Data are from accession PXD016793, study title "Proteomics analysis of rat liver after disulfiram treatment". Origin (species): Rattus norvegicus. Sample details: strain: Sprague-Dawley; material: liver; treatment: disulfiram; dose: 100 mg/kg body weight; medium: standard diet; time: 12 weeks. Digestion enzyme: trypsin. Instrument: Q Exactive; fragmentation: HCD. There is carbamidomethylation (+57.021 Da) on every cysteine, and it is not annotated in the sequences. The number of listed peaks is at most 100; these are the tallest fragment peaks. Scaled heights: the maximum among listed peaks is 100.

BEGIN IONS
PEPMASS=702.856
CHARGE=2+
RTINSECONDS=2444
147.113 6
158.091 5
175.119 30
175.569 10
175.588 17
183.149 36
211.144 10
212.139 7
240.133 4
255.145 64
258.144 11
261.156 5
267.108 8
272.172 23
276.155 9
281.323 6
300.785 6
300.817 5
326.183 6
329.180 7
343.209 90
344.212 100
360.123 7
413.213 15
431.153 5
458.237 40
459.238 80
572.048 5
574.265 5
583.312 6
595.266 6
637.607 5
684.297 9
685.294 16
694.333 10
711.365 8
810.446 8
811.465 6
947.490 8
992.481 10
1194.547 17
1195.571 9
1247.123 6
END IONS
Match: PISCHVQVAHEK - 99%
Theoretical neutral mass: 1403.6980 Da
Cleavages seen: 8 of 11
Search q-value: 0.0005
Measured neutral mass: 1403.697 Da
Order not shown by the fragments: P1-I2, S3-C4, V8-A9
Interpreted peaks: y1 at 147.11; y2 at 276.16; y3 at 413.21; y5 at 583.31; y6 at 711.37; y7 at 810.45; y8 at 947.49; y10 at 1194.55; b2 at 211.14; b5 at 595.27; b6 at 694.33; b9 at 992.48; y2-H2O at 258.14; a2 at 183.15